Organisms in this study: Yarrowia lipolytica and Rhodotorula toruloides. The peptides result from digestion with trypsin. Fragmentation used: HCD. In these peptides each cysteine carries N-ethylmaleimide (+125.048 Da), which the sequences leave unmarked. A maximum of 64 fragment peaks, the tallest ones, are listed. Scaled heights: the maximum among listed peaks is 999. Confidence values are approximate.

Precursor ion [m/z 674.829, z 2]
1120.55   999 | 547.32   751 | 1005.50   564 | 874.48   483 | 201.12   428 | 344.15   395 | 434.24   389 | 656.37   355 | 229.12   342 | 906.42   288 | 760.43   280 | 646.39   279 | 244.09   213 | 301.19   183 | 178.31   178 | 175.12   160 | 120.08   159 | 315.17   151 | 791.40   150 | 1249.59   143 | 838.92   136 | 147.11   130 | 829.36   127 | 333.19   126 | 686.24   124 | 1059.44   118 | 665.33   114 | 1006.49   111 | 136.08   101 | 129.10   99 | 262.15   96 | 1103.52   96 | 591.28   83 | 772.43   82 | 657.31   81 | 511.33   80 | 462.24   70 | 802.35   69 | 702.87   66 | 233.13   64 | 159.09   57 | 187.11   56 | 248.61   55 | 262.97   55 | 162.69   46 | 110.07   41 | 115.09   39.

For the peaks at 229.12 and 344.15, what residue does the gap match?
The distance between the peaks is 115.03, which fits the residue mass of aspartate (D), 115.03.

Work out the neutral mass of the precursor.
1347.643 Da, calculated as (m/z − 1.00728) × 2.

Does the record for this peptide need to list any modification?
Nope.

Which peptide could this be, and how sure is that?
VEDMNNVITASR
Est. probability: 0.99

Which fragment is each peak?
ion	m/z
y1	175.12
a2	201.12
b2	229.12
y2	262.15
y3	333.19
b3	344.15
y4	434.24
y5	547.32
y6	646.39
b6-NH3	686.24
y7	760.43
b7	802.35
y8	874.48
y9	1005.50
y10-NH3	1103.52
y10	1120.55
y11	1249.59